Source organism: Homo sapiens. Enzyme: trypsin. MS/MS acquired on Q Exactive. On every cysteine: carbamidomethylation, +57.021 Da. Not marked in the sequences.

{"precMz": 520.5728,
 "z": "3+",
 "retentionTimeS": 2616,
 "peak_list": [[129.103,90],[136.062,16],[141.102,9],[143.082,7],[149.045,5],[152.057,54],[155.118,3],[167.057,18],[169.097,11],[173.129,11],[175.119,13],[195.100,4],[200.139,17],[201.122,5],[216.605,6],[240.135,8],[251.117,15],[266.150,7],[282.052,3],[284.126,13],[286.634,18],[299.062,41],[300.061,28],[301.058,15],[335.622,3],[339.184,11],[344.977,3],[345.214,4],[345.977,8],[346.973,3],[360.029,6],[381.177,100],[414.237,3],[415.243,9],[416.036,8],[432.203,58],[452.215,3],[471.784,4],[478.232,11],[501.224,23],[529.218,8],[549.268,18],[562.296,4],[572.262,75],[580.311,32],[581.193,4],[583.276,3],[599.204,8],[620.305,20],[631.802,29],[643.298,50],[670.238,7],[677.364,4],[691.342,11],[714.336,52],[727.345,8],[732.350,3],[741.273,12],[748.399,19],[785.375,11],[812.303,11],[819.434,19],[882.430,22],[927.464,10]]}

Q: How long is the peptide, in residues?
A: A total of 15 residues.

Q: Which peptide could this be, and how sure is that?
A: AKPPADPAAAAS[Phospho]PCR, probability 99%

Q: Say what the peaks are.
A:
141.10	internal PA-CO
143.08	internal AA
169.10	internal PA
175.12	y1+
200.14	b2+
216.61	y3++
240.14	internal PAA
251.12	y4-H3PO4++
266.15	internal PPA
284.13	internal PAD
286.63	y5-H3PO4++
335.62	y5++
339.18	b7++
381.18	internal PPAD
432.20	y3+
452.22	internal PADPA
478.23	internal PPADP
501.22	y4-H3PO4+
549.27	internal PPADPA
562.30	b6-H2O+
572.26	y5-H3PO4+
580.31	b6+
581.19	y4-H2O+
583.28	y12-H3PO4++
599.20	y4+
631.80	y13-H3PO4++
643.30	y6-H3PO4+
670.24	y5+
677.36	b7+
714.34	y7-H3PO4+
741.27	y6+
748.40	b8+
785.38	y8-H3PO4+
819.43	b9+
882.43	y9-H3PO4+

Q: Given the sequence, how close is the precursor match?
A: That is an error of +0.2 ppm, since the calculated m/z is 520.5727.

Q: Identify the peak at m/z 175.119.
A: m/z 175.119 is due to y1+, that is, the last residue (R), charge 1+.